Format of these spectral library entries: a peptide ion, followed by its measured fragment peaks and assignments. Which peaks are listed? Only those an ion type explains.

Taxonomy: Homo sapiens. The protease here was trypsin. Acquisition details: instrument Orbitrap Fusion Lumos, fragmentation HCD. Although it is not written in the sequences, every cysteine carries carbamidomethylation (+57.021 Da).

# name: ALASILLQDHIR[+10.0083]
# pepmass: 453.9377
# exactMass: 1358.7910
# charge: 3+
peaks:
157.133|10000 = a2
173.128|2708 = internal-SI-CO
185.128|5776 = b2
199.181|2124 = internal-IL-CO
201.123|4285 = internal-SI
227.175|1301 = internal-IL
254.150|4087 = internal-LAS-H2O
272.161|1646 = internal-LAS
298.211|1238 = y2
314.208|862 = internal-SIL
385.246|964 = internal-LASI
396.223|1479 = y6²⁺
435.271|3489 = y3
550.299|3127 = y4
588.347|643 = b11²⁺
660.349|1113 = y5-H2O
678.357|6997 = y5
791.442|8789 = y6
904.526|5835 = y7
END
Probability: 0.98

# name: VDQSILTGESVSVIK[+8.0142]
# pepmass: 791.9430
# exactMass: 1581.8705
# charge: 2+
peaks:
201.123|819 = internal-SI
244.093|982 = internal-DQ
268.210|796 = y2
343.160|889 = b3
412.183|2139 = b4-H2O
430.195|1345 = b4
454.312|1344 = y4
525.264|853 = b5-H2O
543.270|874 = b5
640.416|1026 = y6
826.478|4243 = y8
927.525|6436 = y9
1040.610|10000 = y10
1153.696|2354 = y11
1240.724|2708 = y12
END
Probability: 0.99